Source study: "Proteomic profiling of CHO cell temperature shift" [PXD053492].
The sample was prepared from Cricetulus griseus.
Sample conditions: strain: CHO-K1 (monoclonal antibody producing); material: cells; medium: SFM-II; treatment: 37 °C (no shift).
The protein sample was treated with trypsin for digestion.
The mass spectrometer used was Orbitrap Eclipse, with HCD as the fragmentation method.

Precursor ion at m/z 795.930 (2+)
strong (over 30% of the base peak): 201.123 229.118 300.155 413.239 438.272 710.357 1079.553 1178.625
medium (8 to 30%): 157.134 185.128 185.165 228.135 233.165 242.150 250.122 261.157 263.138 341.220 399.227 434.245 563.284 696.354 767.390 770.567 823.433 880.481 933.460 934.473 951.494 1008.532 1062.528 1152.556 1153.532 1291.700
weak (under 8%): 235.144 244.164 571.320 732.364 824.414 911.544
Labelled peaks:
157.13 IA-CO internal
185.13 IA internal
201.12 a2
228.14 VQ internal
229.12 b2
233.17 LF-CO internal
242.15 QL internal
250.12 y2
261.16 LF internal
300.16 b3
341.22 LVQ internal
413.24 b4
434.25 y4
563.28 y5
710.36 y6
823.43 y7
934.47 y8-NH3
951.49 y8
1062.53 y9-NH3
1079.55 y9
1178.63 y10
1291.70 y11
Peptide: DIALVQQLFEALCK
Confidence: very high, 99%
Elemental formula: C72H119N17O21S
Theoretical neutral mass: 1589.8487 Da
Intensity explained: 71%
Cleavages seen: 10 of 13
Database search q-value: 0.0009
Organism: Cricetulus griseus
Residues whose order the peaks leave open: D1-I2, A11-L12, C13-K14